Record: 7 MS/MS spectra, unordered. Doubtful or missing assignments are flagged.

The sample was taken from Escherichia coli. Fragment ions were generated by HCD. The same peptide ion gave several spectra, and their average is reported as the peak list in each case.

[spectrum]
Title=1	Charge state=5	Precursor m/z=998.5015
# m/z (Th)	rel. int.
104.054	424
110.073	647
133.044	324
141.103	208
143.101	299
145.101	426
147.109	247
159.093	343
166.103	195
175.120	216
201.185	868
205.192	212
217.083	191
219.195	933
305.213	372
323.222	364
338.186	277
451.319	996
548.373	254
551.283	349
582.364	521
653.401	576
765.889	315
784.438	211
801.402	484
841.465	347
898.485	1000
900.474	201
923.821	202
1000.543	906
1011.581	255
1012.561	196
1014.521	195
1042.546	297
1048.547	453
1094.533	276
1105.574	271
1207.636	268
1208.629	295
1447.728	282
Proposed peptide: (itraq8)-C(cam)VNMVADLWHAPAPK(itraq8)N(deam)GQAVGTNTIGSSEAC(cam)MLGGMAMK(itraq8) (0.75) or (itraq8)-C(cam)VNMVADLWHAPAPK(itraq8)NGQAVGTN(deam)TIGSSEAC(cam)MLGGMAMK(itraq8) (0.15)
The site of the modification is ambiguous.
Fragment annotation for the leading candidate:
mz,ion
451.319,y1
582.364,y2
653.401,y3
784.438,y4
841.465,y5
898.485,y6
1011.581,y7
1094.533,b7
1207.636,b8
765.889,b10++
801.402,b11++
923.821,b20+++
1014.521,b23+++
217.083,SE internal
104.054,M immonium
110.073,H immonium
133.044,C(cam) immonium
159.093,W immonium
305.213,intact tag
1208.629,b8 isotope

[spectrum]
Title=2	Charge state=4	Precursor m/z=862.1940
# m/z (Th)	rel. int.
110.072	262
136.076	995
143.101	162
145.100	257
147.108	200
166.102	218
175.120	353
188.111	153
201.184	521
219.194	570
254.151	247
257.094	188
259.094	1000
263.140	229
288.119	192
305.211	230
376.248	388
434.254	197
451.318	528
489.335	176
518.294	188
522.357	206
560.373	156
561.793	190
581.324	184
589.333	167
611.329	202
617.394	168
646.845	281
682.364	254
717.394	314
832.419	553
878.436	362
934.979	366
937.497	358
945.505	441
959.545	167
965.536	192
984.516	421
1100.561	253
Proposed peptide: (itraq8)-ALAAGYNPQTHPDDIVFTADVIDQATLER (0.90)
Molecular formula: C145[13C]7H237N40[15N]O50
Fragment annotation:
mz,ion
175.120,y1
518.294,y4
589.333,y5
717.394,y6
832.419,y7
945.505,y8
376.248,b1
489.335,b2
560.373,b3
965.536,b7
878.436,b14++
934.979,b15++
984.516,b16++
288.119,TAD internal
110.072,H immonium
136.076,Y immonium
305.211,intact tag

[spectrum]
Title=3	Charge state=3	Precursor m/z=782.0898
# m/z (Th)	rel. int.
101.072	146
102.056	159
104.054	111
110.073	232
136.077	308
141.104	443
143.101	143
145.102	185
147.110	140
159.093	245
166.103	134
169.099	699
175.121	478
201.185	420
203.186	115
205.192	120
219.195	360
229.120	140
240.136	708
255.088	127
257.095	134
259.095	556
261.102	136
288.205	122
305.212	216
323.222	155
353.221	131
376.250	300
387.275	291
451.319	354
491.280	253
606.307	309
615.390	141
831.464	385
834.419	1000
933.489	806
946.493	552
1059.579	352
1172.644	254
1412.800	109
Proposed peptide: (itraq8)-AN(deam)DIDVPAALIDSEIDVLR (0.99)
Molecular formula: C95[13C]7H170N25[15N]O36
Fragment annotation:
mz,ion
175.121,y1
288.205,y2
387.275,y3
615.390,y5
831.464,y7
946.493,y8
1059.579,y9
376.250,b1
491.280,b2
606.307,b3
834.419,b5
933.489,b6
1172.644,parent++
141.104,PA-CO internal
169.099,PA internal
229.120,DI internal
240.136,PAA internal
353.221,PAAL internal
102.056,E immonium
305.212,intact tag

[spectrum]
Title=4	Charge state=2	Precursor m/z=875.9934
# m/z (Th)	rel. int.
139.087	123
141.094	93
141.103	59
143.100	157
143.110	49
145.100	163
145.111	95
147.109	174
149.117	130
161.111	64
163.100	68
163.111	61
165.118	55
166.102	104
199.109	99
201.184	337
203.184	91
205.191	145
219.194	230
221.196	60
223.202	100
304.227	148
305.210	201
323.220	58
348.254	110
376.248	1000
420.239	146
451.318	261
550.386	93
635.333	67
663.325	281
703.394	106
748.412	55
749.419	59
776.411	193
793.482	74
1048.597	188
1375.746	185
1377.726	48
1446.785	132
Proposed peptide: (itraq8)-APTEPSAGGEVK(itraq8) (0.90)
Molecular formula: C62[13C]14H127N19[15N]2O25
Fragment annotation:
mz,ion
451.318,y1
550.386,y2
793.482,y5
1048.597,y8
1375.746,y11
376.248,b1
703.394,b4
348.254,a1
305.210,intact tag

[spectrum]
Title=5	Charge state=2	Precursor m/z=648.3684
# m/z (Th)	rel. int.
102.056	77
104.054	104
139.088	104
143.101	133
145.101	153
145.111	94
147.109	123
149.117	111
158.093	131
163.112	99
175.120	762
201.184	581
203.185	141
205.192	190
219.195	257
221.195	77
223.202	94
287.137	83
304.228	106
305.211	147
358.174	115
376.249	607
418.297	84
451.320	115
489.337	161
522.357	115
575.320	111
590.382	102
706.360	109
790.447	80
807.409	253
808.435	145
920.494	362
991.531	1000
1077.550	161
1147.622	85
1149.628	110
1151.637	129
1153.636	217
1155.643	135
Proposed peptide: (itraq8)-ALTMSLAER (0.99)
Molecular formula: C48[13C]7H98N15[15N]O17S
Fragment annotation:
mz,ion
175.120,y1
575.320,y5
706.360,y6
807.409,y7
920.494,y8
376.249,b1
489.337,b2
590.382,b3
158.093,y1-NH3
287.137,y2-NH3
358.174,y3-NH3
790.447,b5-H2O
102.056,E immonium
104.054,M immonium
305.211,intact tag

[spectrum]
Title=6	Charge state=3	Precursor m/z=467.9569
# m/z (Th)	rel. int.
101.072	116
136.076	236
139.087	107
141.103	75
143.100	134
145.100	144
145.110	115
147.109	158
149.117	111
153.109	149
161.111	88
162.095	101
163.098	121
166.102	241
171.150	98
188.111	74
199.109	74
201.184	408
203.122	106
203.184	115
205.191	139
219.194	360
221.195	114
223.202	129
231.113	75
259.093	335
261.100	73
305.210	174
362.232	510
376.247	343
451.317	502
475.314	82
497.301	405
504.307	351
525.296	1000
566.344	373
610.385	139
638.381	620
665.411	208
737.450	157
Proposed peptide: (itraq8)-GYIVVDK(itraq8) (0.99)
Molecular formula: C51[13C]14H108N14[15N]2O17
Fragment annotation:
mz,ion
451.317,y1
566.344,y2
665.411,y3
362.232,b1
525.296,b2
638.381,b3
737.450,b4
497.301,a2
610.385,a3
136.076,Y immonium
305.210,intact tag

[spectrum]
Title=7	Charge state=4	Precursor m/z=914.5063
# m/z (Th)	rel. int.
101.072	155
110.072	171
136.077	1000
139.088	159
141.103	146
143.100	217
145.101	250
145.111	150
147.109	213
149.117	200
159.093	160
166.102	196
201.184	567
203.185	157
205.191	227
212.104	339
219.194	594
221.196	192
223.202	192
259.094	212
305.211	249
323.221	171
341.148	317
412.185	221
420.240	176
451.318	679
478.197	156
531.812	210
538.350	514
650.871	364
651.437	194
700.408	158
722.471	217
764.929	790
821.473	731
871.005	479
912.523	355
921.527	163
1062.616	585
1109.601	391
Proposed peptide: (itraq8)-DK(itraq8)YGLDVELVTFNDYVLPNEALSK(itraq8) (0.99)
Molecular formula: C146[13C]21H264N37[15N]3O50
Fragment annotation:
mz,ion
451.318,y1
538.350,y2
651.437,y3
722.471,y4
1062.616,y7
531.812,y7++
420.240,b1
650.871,b6++
700.408,b7++
764.929,b8++
821.473,b9++
871.005,b10++
921.527,b11++
1109.601,b14++
912.523,b11-H2O++
212.104,PN internal
341.148,PNE internal
412.185,PNEA internal
478.197,TFND internal
136.077,Y immonium
305.211,intact tag